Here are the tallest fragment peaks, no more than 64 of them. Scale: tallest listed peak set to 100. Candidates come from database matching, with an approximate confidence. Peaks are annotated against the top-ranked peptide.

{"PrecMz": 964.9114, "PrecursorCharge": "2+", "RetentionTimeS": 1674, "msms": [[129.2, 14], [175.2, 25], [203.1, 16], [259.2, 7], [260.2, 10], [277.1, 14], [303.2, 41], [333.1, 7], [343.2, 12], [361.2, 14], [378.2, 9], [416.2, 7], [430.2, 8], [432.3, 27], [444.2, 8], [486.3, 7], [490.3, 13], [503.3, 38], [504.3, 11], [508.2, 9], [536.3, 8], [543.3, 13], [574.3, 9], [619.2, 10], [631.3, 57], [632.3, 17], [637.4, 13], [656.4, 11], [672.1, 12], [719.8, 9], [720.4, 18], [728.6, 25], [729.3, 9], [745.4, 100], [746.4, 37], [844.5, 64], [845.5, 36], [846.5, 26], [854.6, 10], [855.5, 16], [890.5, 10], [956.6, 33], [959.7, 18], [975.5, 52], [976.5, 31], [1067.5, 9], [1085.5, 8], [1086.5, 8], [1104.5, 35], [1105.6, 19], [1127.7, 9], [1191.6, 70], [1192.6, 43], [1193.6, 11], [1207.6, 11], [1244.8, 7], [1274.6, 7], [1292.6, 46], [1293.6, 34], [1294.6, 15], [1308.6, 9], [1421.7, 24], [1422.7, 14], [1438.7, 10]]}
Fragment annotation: 303.2 [y(2)+], 432.3 [y(3)+], 503.3 [y(4)+], 574.3 [y(5)+], 631.3 [y(6)+], 745.4 [y(7)+], 844.5 [y(8)+], 975.5 [y(9)+], 1104.5 [y(10)+], 1191.6 [y(11)+], 1292.6 [y(12)+], 1421.7 [y(13)+], 203.1 [b(2)+], 260.2 [b(3)+], 361.2 [b(4)+], 508.2 [b(5)+], 637.4 [b(6)+], 1085.5 [b(10)+], 486.3 [y(4)-NH3+], 1274.6 [y(12)-H2O+], 890.5 [y(17)-H2O++], 343.2 [b(4)-H2O+], 490.3 [b(5)-H2O+], 619.2 [b(6)-H2O+], 720.4 [b(7)-H2O+], 1067.5 [b(10)-H2O+], 333.1 [a(4)+], 175.2 [y(1)+ or a(2)+], 504.3 [y(4)+ 13C], 632.3 [y(6)+ 13C], 746.4 [y(7)+ 13C], 845.5 [y(8)+ 13C], 976.5 [y(9)+ 13C], 1105.6 [y(10)+ 13C], 1192.6 [y(11)+ 13C], 1293.6 [y(12)+ 13C], 1422.7 [y(13)+ 13C]
Top candidate: MAGTM(ox)ETSEMVNGAAEQR
Confidence: 99%
PTMs: oxidation on M5
Chemical formula: C74H125N23O31S3
Calculated mass: 1927.8074 Da
Precursor mass error: +0.4 ppm
Intensity explained: 75%
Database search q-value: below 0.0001
From protein: Spectrin beta chain, non-erythrocytic 1 (Sptbn1, Q62261)
Protein positions: 2140-2157
Species: Mus musculus
Residues whose order the peaks leave open: M1-A2, Q17-R18

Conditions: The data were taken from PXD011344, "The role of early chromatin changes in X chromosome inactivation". The sample was taken from Mus musculus. The sample: strain: TX1072 female embryonic stem cell line or derived clone; material: embryonic stem cell nuclear extract; extract: anti-FLAG immunoprecipitation, on-bead digest. For digestion, trypsin was used. Instrument: Orbitrap Fusion (fragmentation by HCD). Fragment masses are of low resolution, good to about 0.5 m/z.